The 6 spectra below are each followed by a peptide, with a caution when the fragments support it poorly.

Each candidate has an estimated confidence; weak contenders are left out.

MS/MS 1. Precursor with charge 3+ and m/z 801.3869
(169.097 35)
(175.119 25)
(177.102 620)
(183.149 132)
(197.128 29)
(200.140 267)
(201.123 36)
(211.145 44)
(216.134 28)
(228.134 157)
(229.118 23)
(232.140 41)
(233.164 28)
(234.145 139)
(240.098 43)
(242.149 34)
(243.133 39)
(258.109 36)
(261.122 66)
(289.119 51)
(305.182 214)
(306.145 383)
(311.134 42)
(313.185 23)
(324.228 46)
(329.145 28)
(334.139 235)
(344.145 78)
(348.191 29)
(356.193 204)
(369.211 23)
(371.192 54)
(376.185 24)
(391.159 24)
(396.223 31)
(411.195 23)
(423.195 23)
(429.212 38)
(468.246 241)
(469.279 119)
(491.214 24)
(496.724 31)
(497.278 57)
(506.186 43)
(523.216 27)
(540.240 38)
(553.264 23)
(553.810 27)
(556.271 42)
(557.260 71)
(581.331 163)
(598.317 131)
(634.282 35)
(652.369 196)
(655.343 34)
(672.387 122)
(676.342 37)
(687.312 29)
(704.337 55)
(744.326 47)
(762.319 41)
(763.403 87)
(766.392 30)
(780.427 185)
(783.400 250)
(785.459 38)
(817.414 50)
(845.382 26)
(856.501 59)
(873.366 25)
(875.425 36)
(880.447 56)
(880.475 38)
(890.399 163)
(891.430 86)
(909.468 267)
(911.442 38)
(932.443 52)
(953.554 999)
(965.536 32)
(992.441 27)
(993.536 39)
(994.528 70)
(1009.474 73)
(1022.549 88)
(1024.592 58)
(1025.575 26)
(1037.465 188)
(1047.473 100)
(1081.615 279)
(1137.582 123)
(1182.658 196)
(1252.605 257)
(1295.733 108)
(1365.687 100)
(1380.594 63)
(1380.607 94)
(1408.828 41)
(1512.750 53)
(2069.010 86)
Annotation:
- y2, 234.145
- y3, 305.182
- y4, 468.246
- y5, 581.331
- y6, 652.369
- y7, 780.427
- y8, 909.468
- y9, 1022.549
- y10, 1137.582
- y11, 1252.605
- y12, 1365.687
- y13, 1512.750
- y18, 2069.010
- b2, 334.139
- b3, 391.159
- b4, 506.186
- b5, 634.282
- b7, 890.399
- b8, 1037.465
- b11, 1380.607
- y2-18, 216.134
- y7-17, 763.403
- b6-18, 744.326
- b7-17, 873.366
- a1, 177.102
- a2, 306.145
- a8, 1009.474
- LD-28 internal, 201.123
- LD internal, 229.118
- EQ-18 internal, 240.098
- LE internal, 243.133
- EQ internal, 258.109
- EQA-18 internal, 311.134
- QAL internal, 313.185
- EQA internal, 329.145
- LDD internal, 344.145
- ALY internal, 348.191
- LEQ internal, 371.192
- FLD internal, 376.185
- GDKQ internal, 429.212
- FLDD internal, 491.214
Suggested sequence: (cam)-FEGDKQQFLDDLEQALYASK [likely, 65%]; else FE(cam)GDKQQFLDDLEQALYASK [long shot, 5%]; else something unlisted [long shot, 30%]

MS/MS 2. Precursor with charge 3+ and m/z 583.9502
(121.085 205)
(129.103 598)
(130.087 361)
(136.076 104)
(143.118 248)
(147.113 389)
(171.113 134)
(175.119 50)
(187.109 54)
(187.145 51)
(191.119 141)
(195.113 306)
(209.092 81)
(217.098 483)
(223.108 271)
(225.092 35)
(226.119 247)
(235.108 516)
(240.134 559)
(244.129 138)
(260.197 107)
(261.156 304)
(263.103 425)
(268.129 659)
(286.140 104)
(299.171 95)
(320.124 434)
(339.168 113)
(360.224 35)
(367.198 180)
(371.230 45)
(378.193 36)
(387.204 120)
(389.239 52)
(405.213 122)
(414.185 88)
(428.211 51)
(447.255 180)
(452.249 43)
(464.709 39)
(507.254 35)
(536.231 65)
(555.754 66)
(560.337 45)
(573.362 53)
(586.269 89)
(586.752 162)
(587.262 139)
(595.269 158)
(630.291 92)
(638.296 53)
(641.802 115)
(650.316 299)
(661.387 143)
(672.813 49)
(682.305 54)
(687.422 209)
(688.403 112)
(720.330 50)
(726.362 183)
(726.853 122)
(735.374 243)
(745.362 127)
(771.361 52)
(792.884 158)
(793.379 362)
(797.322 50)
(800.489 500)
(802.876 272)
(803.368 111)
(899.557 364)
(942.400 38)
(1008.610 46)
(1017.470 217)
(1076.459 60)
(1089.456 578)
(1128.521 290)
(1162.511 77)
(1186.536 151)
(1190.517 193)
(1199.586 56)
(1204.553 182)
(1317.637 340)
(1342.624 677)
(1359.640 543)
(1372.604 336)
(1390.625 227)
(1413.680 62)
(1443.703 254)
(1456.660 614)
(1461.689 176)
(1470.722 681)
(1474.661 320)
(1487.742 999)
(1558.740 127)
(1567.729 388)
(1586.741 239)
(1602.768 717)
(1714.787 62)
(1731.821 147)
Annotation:
- y1, 147.113
- y2, 261.156
- y3, 360.224
- y4, 447.255
- y5, 560.337
- y6, 661.387
- y11, 1204.553
- y12, 1317.637
- y14, 1487.742
- y15, 1602.768
- b2, 263.103
- b3, 320.124
- b10, 1089.456
- b13, 1390.625
- y1-18, 129.103
- y1-17, 130.087
- y2-17, 244.129
- y11-18, 1186.536
- y12-18^2, 650.316
- y14-17, 1470.722
- y14-18^2, 735.374
- y15-18^2, 792.884
- y15-17^2, 793.379
- b13-18, 1372.604
- a2, 235.108
- GI-28 internal, 143.118
- GI internal, 171.113
- SV internal, 187.109
- DGI internal, 286.140
- imm Y, 136.076
Suggested sequence: FDGILGLGYDTISVNK with a calcium ion in place of two protons (+37.947 Da) (unlocalised) [very likely, 90%]

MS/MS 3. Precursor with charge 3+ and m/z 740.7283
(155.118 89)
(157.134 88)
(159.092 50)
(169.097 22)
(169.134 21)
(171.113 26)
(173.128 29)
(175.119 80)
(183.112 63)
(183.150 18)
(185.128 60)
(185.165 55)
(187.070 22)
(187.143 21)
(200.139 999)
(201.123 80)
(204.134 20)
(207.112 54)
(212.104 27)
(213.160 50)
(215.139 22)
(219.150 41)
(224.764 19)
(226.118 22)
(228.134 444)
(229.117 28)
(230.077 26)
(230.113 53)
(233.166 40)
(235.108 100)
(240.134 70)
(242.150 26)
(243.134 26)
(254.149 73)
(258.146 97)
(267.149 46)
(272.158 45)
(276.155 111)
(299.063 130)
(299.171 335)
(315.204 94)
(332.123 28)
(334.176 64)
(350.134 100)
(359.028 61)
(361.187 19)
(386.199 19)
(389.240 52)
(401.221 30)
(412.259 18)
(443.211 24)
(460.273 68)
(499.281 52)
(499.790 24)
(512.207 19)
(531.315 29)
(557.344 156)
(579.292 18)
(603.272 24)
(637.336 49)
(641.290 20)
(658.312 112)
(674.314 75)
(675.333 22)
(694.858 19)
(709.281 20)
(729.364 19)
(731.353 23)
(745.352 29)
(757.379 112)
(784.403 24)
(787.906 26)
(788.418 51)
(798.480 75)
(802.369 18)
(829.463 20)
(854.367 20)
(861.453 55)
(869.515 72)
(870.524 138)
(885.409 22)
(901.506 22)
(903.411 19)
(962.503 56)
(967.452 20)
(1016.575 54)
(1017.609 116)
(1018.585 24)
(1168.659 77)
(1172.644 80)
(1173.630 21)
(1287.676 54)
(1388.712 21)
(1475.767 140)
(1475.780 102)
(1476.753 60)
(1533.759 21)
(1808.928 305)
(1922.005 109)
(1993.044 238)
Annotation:
- y2, 276.155
- y3, 389.240
- y4, 460.273
- y5, 531.315
- y11, 1172.644
- y12, 1287.676
- y13, 1388.712
- y13^2, 694.858
- y14, 1475.767
- y15^2, 787.906
- y16^2, 861.453
- y17, 1808.928
- y18, 1922.005
- y19, 1993.044
- b2, 228.134
- b3, 299.171
- b4, 412.259
- b5, 499.281
- y2-18, 258.146
- y14-18^2, 729.364
- a2, 200.139
- LA-28 internal, 157.134
- IS-28 internal, 173.128
- IS-18 internal, 183.112
- LA internal, 185.128
- VL-28 internal, 185.165
- IS internal, 201.123
- SF-28 internal, 207.112
- VL internal, 213.160
- IE-28 internal, 215.139
- EV internal, 229.117
- SF internal, 235.108
- IE internal, 243.134
- AIS-18 internal, 254.149
- AIS internal, 272.158
- SFV internal, 334.176
Suggested sequence: (cam)-GLAISFVSTDGDKEVLAAIEK [likely, 70%]; else something unlisted [long shot, 30%]

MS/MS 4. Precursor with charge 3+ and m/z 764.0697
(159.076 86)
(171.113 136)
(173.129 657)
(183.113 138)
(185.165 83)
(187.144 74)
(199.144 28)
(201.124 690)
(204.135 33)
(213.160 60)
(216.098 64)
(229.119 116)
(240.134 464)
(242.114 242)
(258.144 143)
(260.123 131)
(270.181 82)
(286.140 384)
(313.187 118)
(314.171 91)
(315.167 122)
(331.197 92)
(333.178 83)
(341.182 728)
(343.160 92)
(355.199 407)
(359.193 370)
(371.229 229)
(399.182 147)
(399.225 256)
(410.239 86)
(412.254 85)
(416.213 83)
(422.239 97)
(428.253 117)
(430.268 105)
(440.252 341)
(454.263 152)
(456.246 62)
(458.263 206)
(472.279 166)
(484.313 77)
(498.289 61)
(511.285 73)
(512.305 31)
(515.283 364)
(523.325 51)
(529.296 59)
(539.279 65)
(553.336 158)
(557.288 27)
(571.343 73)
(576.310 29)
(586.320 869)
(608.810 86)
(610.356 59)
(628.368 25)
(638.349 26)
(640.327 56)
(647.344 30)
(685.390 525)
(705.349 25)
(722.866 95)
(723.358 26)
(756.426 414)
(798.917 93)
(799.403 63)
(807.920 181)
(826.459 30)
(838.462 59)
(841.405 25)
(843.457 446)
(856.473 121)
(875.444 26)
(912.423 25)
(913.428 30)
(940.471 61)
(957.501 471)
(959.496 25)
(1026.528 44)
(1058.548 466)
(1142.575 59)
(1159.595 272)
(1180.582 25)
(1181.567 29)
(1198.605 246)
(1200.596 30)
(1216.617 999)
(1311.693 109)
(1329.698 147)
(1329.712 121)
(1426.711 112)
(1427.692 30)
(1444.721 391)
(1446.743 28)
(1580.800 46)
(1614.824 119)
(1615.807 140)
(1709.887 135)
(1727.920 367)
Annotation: -
Suggested sequence: none found

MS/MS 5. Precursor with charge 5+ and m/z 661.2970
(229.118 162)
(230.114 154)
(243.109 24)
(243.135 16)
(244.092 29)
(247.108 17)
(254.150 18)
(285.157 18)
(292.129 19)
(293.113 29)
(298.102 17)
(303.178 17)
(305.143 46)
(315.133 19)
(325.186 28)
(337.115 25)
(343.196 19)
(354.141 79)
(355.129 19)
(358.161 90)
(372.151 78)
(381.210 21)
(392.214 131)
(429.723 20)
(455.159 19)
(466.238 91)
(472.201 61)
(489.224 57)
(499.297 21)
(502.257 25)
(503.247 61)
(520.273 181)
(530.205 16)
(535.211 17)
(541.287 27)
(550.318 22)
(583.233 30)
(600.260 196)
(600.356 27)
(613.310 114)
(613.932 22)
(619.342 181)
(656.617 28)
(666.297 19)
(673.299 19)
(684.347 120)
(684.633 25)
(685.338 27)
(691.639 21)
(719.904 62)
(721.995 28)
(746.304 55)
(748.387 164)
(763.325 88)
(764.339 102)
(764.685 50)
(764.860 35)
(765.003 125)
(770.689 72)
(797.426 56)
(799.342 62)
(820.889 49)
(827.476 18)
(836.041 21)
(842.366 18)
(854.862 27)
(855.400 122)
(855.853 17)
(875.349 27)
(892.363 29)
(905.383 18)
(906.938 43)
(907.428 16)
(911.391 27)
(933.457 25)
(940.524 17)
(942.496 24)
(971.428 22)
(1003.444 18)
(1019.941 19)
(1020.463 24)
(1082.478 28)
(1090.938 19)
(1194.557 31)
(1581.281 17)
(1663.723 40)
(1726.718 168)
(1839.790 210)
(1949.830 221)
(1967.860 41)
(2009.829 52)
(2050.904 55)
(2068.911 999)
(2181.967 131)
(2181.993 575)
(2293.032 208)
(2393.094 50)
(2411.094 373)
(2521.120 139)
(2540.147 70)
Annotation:
- y4, 392.214
- y5, 520.273
- y6, 619.342
- y7, 748.387
- y9, 933.457
- y12, 1194.557
- y15^2, 799.342
- y16, 1726.718
- y17, 1839.790
- y17^3, 613.932
- y18, 1967.860
- y18^3, 656.617
- y19, 2068.911
- y20, 2181.993
- y21^3, 770.689
- y22, 2411.094
- y23, 2540.147
- b2, 229.118
- b3, 358.161
- b4, 472.201
- b5, 600.260
- b6, 763.325
- b7, 892.363
- b16, 2009.829
- y5-18, 502.257
- y5-17, 503.247
- y8-18^2, 429.723
- y16-18^2, 854.862
- y17-18^2, 911.391
- y18-18, 1949.830
- y19-18, 2050.904
- y21-17, 2293.032
- y22-18, 2393.094
- b5-17, 583.233
- b6-17, 746.304
- b7-17, 875.349
- TQ internal, 230.114
- NQ internal, 243.109
- IE internal, 243.135
- EN internal, 244.092
- QY internal, 292.129
- YE internal, 293.113
- TQI-18 internal, 325.186
- TQI internal, 343.196
- ENQ-18 internal, 354.141
- ENQ internal, 372.151
- ENQY internal, 535.211
Suggested sequence: DIENQYETQITQIEHEVSSSGQEVQSSAK plus a calcium ion in place of two protons (+37.947 Da), site not determined [very likely, 90%]

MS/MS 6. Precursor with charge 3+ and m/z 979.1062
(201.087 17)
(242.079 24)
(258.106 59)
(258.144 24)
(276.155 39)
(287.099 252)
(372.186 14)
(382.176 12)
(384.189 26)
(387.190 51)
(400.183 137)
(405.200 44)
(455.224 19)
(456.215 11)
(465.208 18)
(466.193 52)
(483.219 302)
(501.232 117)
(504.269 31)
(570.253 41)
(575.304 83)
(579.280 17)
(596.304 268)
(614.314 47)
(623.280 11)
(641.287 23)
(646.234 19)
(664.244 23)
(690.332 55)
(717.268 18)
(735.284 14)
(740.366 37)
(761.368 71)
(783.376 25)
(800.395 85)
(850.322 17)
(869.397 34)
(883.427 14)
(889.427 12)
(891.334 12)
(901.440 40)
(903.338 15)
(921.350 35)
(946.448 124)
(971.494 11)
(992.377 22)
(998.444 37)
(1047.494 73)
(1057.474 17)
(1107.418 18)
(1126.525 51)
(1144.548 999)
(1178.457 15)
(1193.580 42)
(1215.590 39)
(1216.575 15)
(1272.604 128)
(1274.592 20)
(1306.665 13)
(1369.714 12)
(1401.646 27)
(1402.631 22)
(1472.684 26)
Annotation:
- y2, 276.155
- y3, 405.200
- y4, 504.269
- y5, 575.304
- y6, 690.332
- y7, 761.368
- y8, 889.427
- y9, 946.448
- y10, 1047.494
- y11, 1144.548
- y12, 1215.590
- y13, 1272.604
- y14, 1401.646
- y15, 1472.684
- b2, 287.099
- b3, 400.183
- b4, 501.232
- b5, 614.314
- b6, 800.395
- b7, 901.440
- y2-18, 258.144
- y3-18, 387.190
- b3-18, 382.176
- b4-18, 483.219
- b5-18, 596.304
- b7-18, 883.427
- a3, 372.186
- EA internal, 201.087
- GEA internal, 258.106
- PTGQ internal, 384.189
- PTGQA internal, 455.224
- PTGQAD internal, 570.253
Suggested sequence: (cam)-DNLTLWTSSDSGEAEGAPTGQADAVEEK [likely, 70%]; else something unlisted [long shot, 30%]

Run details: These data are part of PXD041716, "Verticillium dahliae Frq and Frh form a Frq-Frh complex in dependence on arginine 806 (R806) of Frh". Biological source: Verticillium dahliae JR2. Enzyme used for proteolysis: trypsin. Analysis was carried out on Q Exactive HF. Charge deconvolution was applied to those fragments whose charge was readable.